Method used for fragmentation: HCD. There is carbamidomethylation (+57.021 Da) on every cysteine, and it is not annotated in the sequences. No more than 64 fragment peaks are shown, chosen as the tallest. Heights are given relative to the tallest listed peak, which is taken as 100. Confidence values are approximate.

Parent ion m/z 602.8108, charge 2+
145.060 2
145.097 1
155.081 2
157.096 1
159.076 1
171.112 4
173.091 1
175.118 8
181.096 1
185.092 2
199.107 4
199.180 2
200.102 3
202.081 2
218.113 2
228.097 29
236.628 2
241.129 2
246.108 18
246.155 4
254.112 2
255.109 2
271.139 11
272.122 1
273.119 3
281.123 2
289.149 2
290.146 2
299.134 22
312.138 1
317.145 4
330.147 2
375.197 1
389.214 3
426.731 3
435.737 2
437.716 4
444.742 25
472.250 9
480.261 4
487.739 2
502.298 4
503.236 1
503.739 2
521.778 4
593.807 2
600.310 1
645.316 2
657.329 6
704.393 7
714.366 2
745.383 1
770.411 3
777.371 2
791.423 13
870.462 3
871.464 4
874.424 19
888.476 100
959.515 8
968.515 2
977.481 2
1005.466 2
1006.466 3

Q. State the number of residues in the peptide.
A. Residues: 12.

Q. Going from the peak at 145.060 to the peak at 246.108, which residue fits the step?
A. The interval measures 101.048 and matches threonine (T), residue mass 101.048.

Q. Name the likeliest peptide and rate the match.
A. SGTAPSTTLVDR [almost certain, 99%]

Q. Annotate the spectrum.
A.
888.48: y8
228.10: b3-H2O
444.74: y8²⁺
299.13: b4-H2O
246.11: b3
791.42: y7
175.12: y1
959.52: y9
704.39: y6
480.26: y9²⁺
317.15: b4
502.30: y4
521.78: y10-H2O²⁺
870.46: y8-H2O
389.21: y3
273.12: y2-NH3
185.09: PS internal
218.11: a3
290.15: y2
593.81: precursor-H2O²⁺
155.08: TA-H2O internal
435.74: y8-H2O²⁺
289.15: a4
145.06: b2
157.10: PS-CO internal
159.08: GT internal
145.10: TA-CO internal
173.09: TA internal

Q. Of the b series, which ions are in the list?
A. b2, b3 and b4.

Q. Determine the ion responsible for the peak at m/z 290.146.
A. Peak m/z 290.146 -> y2: the last 2 residues (DR), charge 1+.

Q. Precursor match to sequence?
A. The m/z should be 602.8120 in theory, so the error is -2.1 ppm.

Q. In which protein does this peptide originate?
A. Cep170-like protein (CEP170P1, Q96L14), residues 55 to 66.